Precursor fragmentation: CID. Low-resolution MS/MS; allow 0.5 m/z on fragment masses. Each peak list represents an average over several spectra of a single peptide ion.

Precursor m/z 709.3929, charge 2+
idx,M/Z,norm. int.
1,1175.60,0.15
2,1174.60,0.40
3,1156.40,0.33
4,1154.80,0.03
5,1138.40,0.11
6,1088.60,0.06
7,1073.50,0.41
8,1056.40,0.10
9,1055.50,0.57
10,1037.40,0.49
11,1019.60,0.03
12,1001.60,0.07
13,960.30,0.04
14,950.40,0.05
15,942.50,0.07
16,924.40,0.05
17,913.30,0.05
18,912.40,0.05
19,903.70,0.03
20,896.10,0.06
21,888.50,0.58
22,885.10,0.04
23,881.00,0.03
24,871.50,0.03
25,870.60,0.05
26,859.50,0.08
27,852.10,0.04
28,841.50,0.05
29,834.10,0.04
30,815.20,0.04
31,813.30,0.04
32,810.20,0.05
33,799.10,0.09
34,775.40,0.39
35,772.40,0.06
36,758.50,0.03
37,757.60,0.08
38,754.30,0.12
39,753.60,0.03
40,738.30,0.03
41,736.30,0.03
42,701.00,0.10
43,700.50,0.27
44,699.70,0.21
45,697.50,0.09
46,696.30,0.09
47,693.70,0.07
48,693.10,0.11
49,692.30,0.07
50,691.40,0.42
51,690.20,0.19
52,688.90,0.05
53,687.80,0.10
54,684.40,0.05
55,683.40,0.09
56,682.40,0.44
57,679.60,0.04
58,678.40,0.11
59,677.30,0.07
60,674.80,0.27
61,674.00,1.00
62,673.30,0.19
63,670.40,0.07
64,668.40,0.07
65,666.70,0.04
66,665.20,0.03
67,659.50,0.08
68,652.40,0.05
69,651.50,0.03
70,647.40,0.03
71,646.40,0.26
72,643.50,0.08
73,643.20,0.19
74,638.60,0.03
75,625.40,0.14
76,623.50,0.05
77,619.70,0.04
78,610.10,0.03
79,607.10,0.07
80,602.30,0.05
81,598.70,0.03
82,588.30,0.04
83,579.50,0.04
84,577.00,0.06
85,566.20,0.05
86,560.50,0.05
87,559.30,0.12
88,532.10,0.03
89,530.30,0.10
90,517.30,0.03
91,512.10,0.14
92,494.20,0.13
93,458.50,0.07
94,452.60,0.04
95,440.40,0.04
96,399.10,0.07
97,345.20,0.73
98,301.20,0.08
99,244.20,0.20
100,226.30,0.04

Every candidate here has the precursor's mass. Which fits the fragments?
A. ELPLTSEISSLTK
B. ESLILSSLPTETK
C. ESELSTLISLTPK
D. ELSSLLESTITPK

It's D: ELSSLLESTITPK.

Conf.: 0.99
Assignments:
- 244.20: y2
- 345.20: y3
- 399.10: b4-H2O
- 530.30: b5
- 559.30: y5
- 625.40: b6-H2O
- 643.20: b6
- 646.40: y6
- 647.40: y6+i
- 700.50: parent-H2O^2
- 754.30: b7-H2O
- 772.40: b7
- 775.40: y7
- 841.50: b8-H2O
- 859.50: b8
- 888.50: y8
- 942.50: b9-H2O
- 1001.60: y9
- 1055.50: b10-H2O
- 1056.40: b10-H2O+i
- 1073.50: b10
- 1088.60: y10
- 1174.60: b11
- 1175.60: y11